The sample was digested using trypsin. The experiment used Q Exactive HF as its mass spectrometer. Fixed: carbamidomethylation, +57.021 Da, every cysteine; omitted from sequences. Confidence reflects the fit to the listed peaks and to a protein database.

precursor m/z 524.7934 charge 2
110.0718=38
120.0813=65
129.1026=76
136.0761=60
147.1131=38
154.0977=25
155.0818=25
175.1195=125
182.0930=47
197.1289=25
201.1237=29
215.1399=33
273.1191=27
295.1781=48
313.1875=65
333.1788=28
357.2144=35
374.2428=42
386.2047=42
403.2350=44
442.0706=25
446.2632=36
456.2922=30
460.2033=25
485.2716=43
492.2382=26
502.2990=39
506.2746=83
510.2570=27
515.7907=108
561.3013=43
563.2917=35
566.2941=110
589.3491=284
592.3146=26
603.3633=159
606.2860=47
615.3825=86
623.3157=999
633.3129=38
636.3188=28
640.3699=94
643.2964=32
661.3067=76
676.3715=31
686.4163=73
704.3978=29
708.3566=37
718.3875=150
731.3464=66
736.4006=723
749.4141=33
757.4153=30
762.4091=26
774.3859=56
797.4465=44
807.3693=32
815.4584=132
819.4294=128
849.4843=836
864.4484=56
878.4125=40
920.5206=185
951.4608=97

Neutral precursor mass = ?
It is 1047.572 Da, since (m/z − 1.00728) × 2 gives that value.

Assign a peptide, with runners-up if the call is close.
QALLGYLDR
Chance of being right: 99%

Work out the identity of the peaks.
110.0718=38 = unassigned
120.0813=65 = unassigned
129.1026=76 = unassigned
136.0761=60 = immonium Y
147.1131=38 = unassigned
154.0977=25 = unassigned
155.0818=25 = unassigned
175.1195=125 = y1
182.0930=47 = b2-18
197.1289=25 = unassigned
201.1237=29 = unassigned
215.1399=33 = unassigned
273.1191=27 = y2-17
295.1781=48 = b3-18
313.1875=65 = b3
333.1788=28 = unassigned
357.2144=35 = unassigned
374.2428=42 = unassigned
386.2047=42 = y3-17
403.2350=44 = y3
442.0706=25 = unassigned
446.2632=36 = unassigned
456.2922=30 = unassigned
460.2033=25 = unassigned
485.2716=43 = unassigned
492.2382=26 = unassigned
502.2990=39 = unassigned
506.2746=83 = unassigned
510.2570=27 = unassigned
515.7907=108 = p-18^2
561.3013=43 = unassigned
563.2917=35 = unassigned
566.2941=110 = y4
589.3491=284 = unassigned
592.3146=26 = unassigned
603.3633=159 = unassigned
606.2860=47 = y5-17
615.3825=86 = unassigned
623.3157=999 = y5
633.3129=38 = unassigned
636.3188=28 = unassigned
640.3699=94 = unassigned
643.2964=32 = unassigned
661.3067=76 = unassigned
676.3715=31 = unassigned
686.4163=73 = unassigned
704.3978=29 = unassigned
708.3566=37 = unassigned
718.3875=150 = y6-18
731.3464=66 = unassigned
736.4006=723 = y6
749.4141=33 = unassigned
757.4153=30 = unassigned
762.4091=26 = unassigned
774.3859=56 = unassigned
797.4465=44 = unassigned
807.3693=32 = unassigned
815.4584=132 = unassigned
819.4294=128 = unassigned
849.4843=836 = y7
864.4484=56 = unassigned
878.4125=40 = unassigned
920.5206=185 = y8
951.4608=97 = unassigned

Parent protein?
DNA mismatch repair protein (BN1205_084050, A0A0F7V5J9, Toxoplasma gondii), residues 919 to 927; it is shared, with other genes numbering 1.

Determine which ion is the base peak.
m/z 623.3157 is identified as y5, representing the last 5 residues (GYLDR), charge 1+.

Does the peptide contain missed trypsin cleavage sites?
Missed sites: 0.

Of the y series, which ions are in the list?
y1, y3, y4, y5, y6, y7 and y8.